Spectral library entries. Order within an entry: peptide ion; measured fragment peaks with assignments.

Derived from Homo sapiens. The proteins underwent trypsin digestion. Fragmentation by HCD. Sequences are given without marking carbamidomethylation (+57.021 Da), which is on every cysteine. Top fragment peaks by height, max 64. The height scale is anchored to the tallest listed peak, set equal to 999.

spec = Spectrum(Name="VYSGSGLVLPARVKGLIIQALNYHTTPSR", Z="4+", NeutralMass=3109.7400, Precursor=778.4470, x=[235.145, 136.076, 950.546, 950.223, 263.140, 975.467, 698.361, 561.301, 1159.590, 1088.552, 1287.649, 1118.144, 359.205, 948.641, 861.424, 816.484, 944.548, 460.253, 835.555, 745.766, 1004.902, 783.461, 1174.689, 402.201, 384.189, 921.208, 501.269, 483.257, 1400.736, 374.205, 873.186, 1224.229, 1076.688, 1260.823, 944.224, 1147.734, 614.354, 350.173, 270.182, 271.105, 251.103, 854.508, 349.683, 1109.633, 700.870, 636.325, 473.274, 1270.626, 596.341, 646.319, 1004.583, 902.193, 175.120, 1061.726, 258.146, 811.143, 635.816, 544.780, 938.544, 315.167, 774.196, 580.299, 644.326, 740.423], rel_int=[999, 913, 792, 371, 326, 282, 255, 237, 222, 197, 194, 180, 178, 171, 158, 156, 146, 145, 143, 139, 139, 126, 125, 122, 119, 119, 116, 112, 110, 97, 95, 86, 81, 77, 73, 72, 64, 63, 62, 61, 60, 59, 59, 56, 55, 54, 54, 54, 54, 54, 53, 52, 52, 50, 47, 47, 46, 46, 44, 43, 43, 43, 41, 41], ann=["a2", "Y immonium", "b27(3+)", "y27(3+)", "b2", "y8", "y6", "y5", "y10", "y9", "y11", "y20(2+)", "y3", "", "y7", "y22(3+)", "", "y4", "", "y20(3+)", "", "y21(3+)", "y21(2+)", "", "", "y26(3+)", "", "", "y12", "", "y24(3+)", "y22(2+)", "", "", "", "", "", "b3", "int. GLV", "", "int. YS", "", "y6(2+)", "y20-NH3(2+)", "y12(2+)", "", "", "y11-NH3", "", "b7-H2O", "", "y25(3+)", "y1", "", "int. SGL", "", "y11-NH3(2+)", "y9(2+)", "", "int. GSGL", "precursor-NH3(4+)", "y10(2+)", "y11(2+)", ""])
Match confidence: confident

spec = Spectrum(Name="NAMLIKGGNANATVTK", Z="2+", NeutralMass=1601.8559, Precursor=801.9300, x=[317.128, 932.480, 430.213, 129.103, 1060.576, 248.161, 104.053, 1173.659, 289.133, 543.297, 147.113, 186.088, 793.857, 792.377, 530.791, 864.403, 347.229, 1221.771, 709.395, 1220.768, 175.119, 619.821, 587.334, 1286.734, 448.277, 130.087, 240.134, 610.890, 173.129, 382.209, 230.150, 792.933, 201.124, 101.071, 354.213, 136.076, 728.415, 311.172, 704.400, 968.477, 832.391, 670.307, 599.351, 1043.554, 710.325, 102.055, 402.216, 1355.704, 791.879, 1012.468, 750.402, 875.451, 697.326, 112.051, 185.129, 887.414, 797.104, 412.257, 413.185, 1123.708, 1053.551, 242.186, 158.093, 643.873], rel_int=[999, 904, 763, 689, 674, 445, 349, 340, 319, 286, 244, 235, 226, 188, 181, 180, 171, 160, 145, 145, 144, 143, 141, 140, 134, 128, 125, 119, 80, 79, 75, 69, 65, 65, 62, 62, 61, 61, 60, 58, 55, 55, 54, 52, 52, 52, 52, 52, 51, 51, 51, 50, 50, 50, 49, 48, 48, 48, 48, 47, 47, 46, 45, 44], ann=["b3", "y10", "b4", "y1-H2O", "y11", "y2", "M immonium", "y12", "a3", "b5", "y1", "b2", "", "", "y11(2+)", "", "y3", "", "y14(2+)", "", "", "b13-H2O(2+)", "y12(2+)", "y13", "y4", "y1-NH3", "", "", "int. TV-CO", "", "y2-H2O", "precursor-H2O(2+)", "int. TV", "", "", "", "b7", "", "y7", "", "", "", "", "y11-NH3", "", "", "a4", "b14", "", "", "", "y9", "", "", "", "", "", "", "b4-NH3", "", "", "int. IK", "a2", "y13(2+)"])
Match confidence: probable

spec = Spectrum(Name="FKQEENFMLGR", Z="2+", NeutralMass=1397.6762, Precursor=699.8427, x=[129.102, 1123.516, 995.459, 1106.492, 276.170, 866.417, 737.374, 1105.504, 404.230, 232.139, 476.264, 120.081, 345.223, 231.149, 623.333, 553.255, 626.305, 175.119, 259.143, 631.234, 241.081, 205.096, 258.159, 222.122, 355.068, 285.155, 557.361, 978.442, 977.450, 617.799, 240.097, 575.427, 691.830, 110.720, 1088.487, 212.102, 215.137, 515.256, 267.144, 386.215, 258.109, 158.092, 865.344, 848.407, 979.457, 478.260, 849.388, 442.880, 502.196, 328.196, 566.925, 453.343, 387.200, 498.233, 259.091, 387.151, 213.086, 215.114, 243.132, 441.069, 268.126, 240.133, 396.189, 210.148], rel_int=[999, 609, 423, 361, 313, 281, 263, 234, 179, 175, 144, 140, 133, 124, 122, 121, 117, 88, 68, 60, 59, 56, 55, 32, 32, 30, 30, 29, 28, 28, 28, 28, 28, 26, 24, 24, 23, 23, 22, 22, 21, 20, 20, 19, 19, 19, 19, 19, 19, 18, 17, 17, 16, 15, 15, 15, 14, 14, 13, 13, 13, 13, 13, 12], ann=["", "y9", "y8", "y9-NH3", "b2", "y7", "y6", "y9-H2O", "b3", "y2", "y4", "F immonium", "y3", "", "y5", "y9-H2O(2+)", "y10(2+)", "y1", "b2-NH3", "", "int. EE-H2O", "", "b2-H2O", "", "", "", "", "", "y8-H2O", "y10-NH3(2+)", "int. QE-H2O", "", "", "", "", "", "", "b4-H2O", "", "b3-H2O", "int. QE", "y1-NH3", "", "y7-H2O", "", "", "y7-NH3", "", "", "y3-NH3", "", "", "b3-NH3", "y8(2+)", "int. EE", "int. QEE", "", "y2-NH3", "", "", "", "", "", ""])
Match confidence: confident

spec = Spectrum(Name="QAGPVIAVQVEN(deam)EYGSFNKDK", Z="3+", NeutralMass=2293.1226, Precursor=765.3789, x=[408.223, 279.133, 619.353, 436.218, 958.461, 1202.525, 155.081, 548.320, 1087.500, 169.133, 226.154, 795.408, 228.133, 136.075, 1332.565, 1331.562, 120.081, 299.170, 846.482, 309.154, 718.422, 277.117, 535.249, 337.149, 435.232, 310.180, 549.307, 359.714, 182.092, 771.340, 127.086, 172.107, 249.123, 1430.630, 129.102, 601.766, 651.340, 143.118, 1313.555, 398.237, 864.904, 183.112, 544.757, 197.128, 1185.515, 171.112, 796.399, 921.450, 504.276, 322.185, 738.381, 183.076, 200.102, 211.106, 317.064, 1049.018, 637.365, 480.233, 327.199, 254.149, 226.118, 200.138, 1019.513, 865.395], rel_int=[999, 856, 560, 440, 416, 406, 360, 360, 349, 296, 294, 273, 269, 267, 248, 241, 234, 223, 220, 214, 214, 208, 195, 191, 189, 179, 178, 168, 163, 161, 158, 157, 153, 152, 150, 138, 90, 84, 84, 83, 81, 80, 80, 78, 78, 78, 76, 76, 75, 75, 74, 72, 68, 66, 65, 64, 63, 61, 61, 61, 60, 60, 58, 57], ann=["", "", "b7-H2O", "b5-NH3", "y8", "y10", "int. GP", "b6-H2O", "y9", "int. PV-CO", "", "y7", "int. VQ", "Y immonium", "y11 M+1", "y11", "F immonium", "int. AVQ", "b9-H2O", "", "b8-H2O", "", "y9-H2O(2+)", "b4-NH3", "b5-H2O", "", "b6-NH3", "", "b2-H2O", "y13-NH3(2+)", "int. GP-CO", "a2", "", "y12", "y1-H2O", "y10(2+)", "y5", "int. AV-CO", "y11-H2O", "int. AVQV", "y15(2+)", "", "", "int. PV", "y10-NH3", "int. AV", "", "y16(2+)", "y4", "", "y6", "b2-NH3", "b2", "", "", "", "b7", "", "int. VQV", "int. GPV", "int. AGP", "int. VQ-CO", "y18(2+)", ""])
Match confidence: confident

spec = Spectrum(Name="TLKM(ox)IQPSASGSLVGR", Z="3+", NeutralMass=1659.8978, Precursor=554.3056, x=[465.753, 930.498, 675.377, 731.411, 746.413, 588.345, 707.346, 187.144, 723.887, 548.301, 366.210, 833.445, 517.280, 310.693, 215.139, 603.354, 531.323, 456.747, 912.490, 820.433, 331.208, 352.213, 620.309, 484.765, 202.082, 615.323, 601.297, 907.455, 308.164, 708.340, 271.102, 343.698, 549.296, 715.385, 493.772, 458.252, 714.391, 444.295, 595.317, 232.140, 357.698, 454.973, 129.102, 705.369, 384.187, 185.092, 545.769, 542.630, 288.182, 238.118, 648.408, 490.267, 449.744, 667.412, 520.776, 256.129, 357.205, 329.186, 776.407, 563.294, 429.264, 175.118, 639.324, 343.160], rel_int=[999, 799, 762, 515, 505, 463, 354, 348, 327, 307, 277, 232, 216, 215, 192, 172, 167, 157, 147, 139, 138, 136, 129, 127, 125, 123, 118, 110, 109, 107, 95, 94, 93, 91, 91, 90, 89, 89, 87, 82, 82, 81, 80, 78, 75, 74, 73, 73, 68, 65, 63, 63, 61, 61, 60, 59, 57, 51, 50, 50, 50, 47, 44, 32], ann=["y10(2+)", "y10", "y7", "b6", "y8", "y6", "", "a2", "y14(2+)", "precursor-H2O(3+)", "b6(2+)", "y9", "int. KM(ox)IQ", "", "b2", "b5", "y5", "y10-H2O(2+)", "y10-H2O", "", "y3", "", "", "b9-H2O(2+)", "", "", "", "", "", "", "", "", "", "b14(2+)", "b9(2+)", "b8(2+)", "b6-NH3", "y4", "", "y2", "b6-NH3(2+)", "", "", "", "int. QPSA", "int. PS", "", "", "", "int. PSA-H2O", "", "b4", "", "b6-CH4SO", "y11-H2O(2+)", "int. PSA", "b6-H2O(2+)", "y7-H2O(2+)", "", "", "", "y1", "", "int. PSAS"])
Match confidence: confident